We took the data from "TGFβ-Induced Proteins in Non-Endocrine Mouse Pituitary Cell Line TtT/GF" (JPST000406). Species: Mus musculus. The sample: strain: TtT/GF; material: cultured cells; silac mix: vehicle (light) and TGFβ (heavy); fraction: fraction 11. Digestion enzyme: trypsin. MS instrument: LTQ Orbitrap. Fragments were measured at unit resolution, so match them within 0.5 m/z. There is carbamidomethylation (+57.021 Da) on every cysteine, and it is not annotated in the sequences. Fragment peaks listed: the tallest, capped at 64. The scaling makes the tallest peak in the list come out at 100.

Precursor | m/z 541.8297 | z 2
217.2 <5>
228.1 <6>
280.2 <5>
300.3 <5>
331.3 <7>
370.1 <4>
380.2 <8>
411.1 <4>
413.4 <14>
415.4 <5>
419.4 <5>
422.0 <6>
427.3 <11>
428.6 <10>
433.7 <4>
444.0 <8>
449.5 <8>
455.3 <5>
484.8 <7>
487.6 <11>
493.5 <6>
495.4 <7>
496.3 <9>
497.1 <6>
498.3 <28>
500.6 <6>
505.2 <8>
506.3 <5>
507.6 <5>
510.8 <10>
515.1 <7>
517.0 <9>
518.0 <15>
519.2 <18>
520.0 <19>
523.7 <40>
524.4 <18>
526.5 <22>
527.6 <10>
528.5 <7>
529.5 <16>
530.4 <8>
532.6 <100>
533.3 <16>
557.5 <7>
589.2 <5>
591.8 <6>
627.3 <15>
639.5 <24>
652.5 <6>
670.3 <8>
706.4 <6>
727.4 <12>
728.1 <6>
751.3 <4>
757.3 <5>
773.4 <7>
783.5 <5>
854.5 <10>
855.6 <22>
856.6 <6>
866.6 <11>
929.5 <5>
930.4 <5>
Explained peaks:
* 300.3 = y2 +FK[Label:13C(6)]
* 413.4 = y3 +L
* 526.5 = y4 +I
* 639.5 = y5 +L
* 866.6 = y7 +NL
* 217.2 = b2 +DT
* 331.3 = b3 +N
* 557.5 = b5 +LL
* 783.5 = b7 +IL
* 427.3 = b4-NH3
* 652.5 = b6-H2O
* 532.6 = p-H2O 2+
* 527.6 = y4 isotope
Call: DTNLLILFK[Label:13C(6)] 99%
PTMs: a heavy SILAC label on K9; Molecular formula: C45[13C]6H85N11O14; Calculated monoisotopic mass: 1081.6479 Da; Intensity explained: 32%; Bond coverage: 6 of 8; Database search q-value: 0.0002; Protein: Lupus La protein homolog (Ssb, P32067); Protein positions: 177-185; Species: Mus musculus; Precursor neutral mass: 1081.645 Da; Order not shown by the fragments: D1-T2, F8-K9